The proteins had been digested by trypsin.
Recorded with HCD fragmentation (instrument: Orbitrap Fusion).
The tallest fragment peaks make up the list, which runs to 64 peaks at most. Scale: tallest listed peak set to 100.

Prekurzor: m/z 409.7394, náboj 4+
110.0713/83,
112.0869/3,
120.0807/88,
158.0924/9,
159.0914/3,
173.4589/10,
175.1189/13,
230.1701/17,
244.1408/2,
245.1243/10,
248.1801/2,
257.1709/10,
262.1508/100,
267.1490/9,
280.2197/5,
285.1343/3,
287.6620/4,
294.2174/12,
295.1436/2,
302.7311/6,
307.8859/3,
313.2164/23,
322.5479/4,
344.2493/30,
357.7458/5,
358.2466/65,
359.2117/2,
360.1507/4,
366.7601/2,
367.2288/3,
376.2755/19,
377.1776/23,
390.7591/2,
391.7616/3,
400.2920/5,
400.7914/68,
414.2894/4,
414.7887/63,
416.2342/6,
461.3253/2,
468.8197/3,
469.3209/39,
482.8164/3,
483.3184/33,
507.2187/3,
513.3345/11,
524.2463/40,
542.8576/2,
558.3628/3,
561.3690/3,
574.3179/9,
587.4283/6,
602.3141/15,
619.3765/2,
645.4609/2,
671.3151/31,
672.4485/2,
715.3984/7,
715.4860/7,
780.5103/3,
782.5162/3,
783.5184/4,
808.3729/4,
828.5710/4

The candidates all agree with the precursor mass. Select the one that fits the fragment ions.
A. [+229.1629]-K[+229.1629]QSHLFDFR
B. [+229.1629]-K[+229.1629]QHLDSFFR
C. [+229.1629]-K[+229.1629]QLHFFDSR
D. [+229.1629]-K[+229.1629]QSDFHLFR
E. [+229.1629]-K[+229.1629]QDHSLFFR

C ([+229.1629]-K[+229.1629]QLHFFDSR). The b and y ion matches total 5 for A, 8 for B, 14 for C, 5 for D and 5 for E.

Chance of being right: 0.99
Fragment assignments: y(2) 262.15, immonium F 120.08, immonium H 110.07, b(2) 2+ 358.25, b(3) 2+ 414.79, y(4) 524.25, b(4) 2+ 483.32, y(5) 671.32, y(3) 377.18, tag ion 230.17, y(1) 175.12, b(1) 2+ 294.22, y(2)-NH3 245.12, int FF-CO 267.15, y(1)-NH3 158.09, b(2) 715.49, b(1) 587.43, b(3) 828.57, y(3)-NH3 360.15, y(6) 808.37, b(4) 3+ 322.55, y(4)-NH3 507.22, immonium R-NH3 112.09, int HF 285.13, int FF 295.14, y(2)-H2O 244.14